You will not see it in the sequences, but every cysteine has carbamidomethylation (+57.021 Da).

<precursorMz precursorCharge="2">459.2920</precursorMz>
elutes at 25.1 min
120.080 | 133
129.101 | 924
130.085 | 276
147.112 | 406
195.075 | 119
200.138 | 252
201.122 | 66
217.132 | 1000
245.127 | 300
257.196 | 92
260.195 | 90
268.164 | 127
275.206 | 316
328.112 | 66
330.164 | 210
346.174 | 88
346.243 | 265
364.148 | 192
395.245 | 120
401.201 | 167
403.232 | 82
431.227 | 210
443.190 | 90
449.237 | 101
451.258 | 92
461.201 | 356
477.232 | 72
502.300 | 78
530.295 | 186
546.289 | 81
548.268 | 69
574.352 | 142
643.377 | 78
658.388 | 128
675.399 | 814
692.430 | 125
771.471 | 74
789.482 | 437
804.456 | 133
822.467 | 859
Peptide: KPGLYVLK
Match confidence: very strong, 98%
Modifications: none; Chemical formula: C45H76N10O10; Explained intensity: 42%; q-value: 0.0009; Protein's organism: Flavobacterium johnsoniae; Cleavage: one end was not made by the enzyme
Peak assignments: y1 = 147.112; y2 = 260.195; y6 = 692.430; y7 = 789.482; y7++ = 395.245; b6 = 658.388; b7 = 771.471; y1-H2O = 129.101; y1-NH3 = 130.085; y6-NH3 = 675.399; internal PGL = 268.164; internal PGLY = 431.227; internal PGLYV = 530.295; internal PGLYVL = 643.377

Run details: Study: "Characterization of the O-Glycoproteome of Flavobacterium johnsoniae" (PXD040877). The sample material stems from Flavobacterium johnsoniae UW101. The sample: strain: UW101; material: soluble fraction; extract: SDS-PAGE gel bands, trypsin digest. Enzyme: trypsin. Mass spectrometer: Orbitrap Fusion Lumos.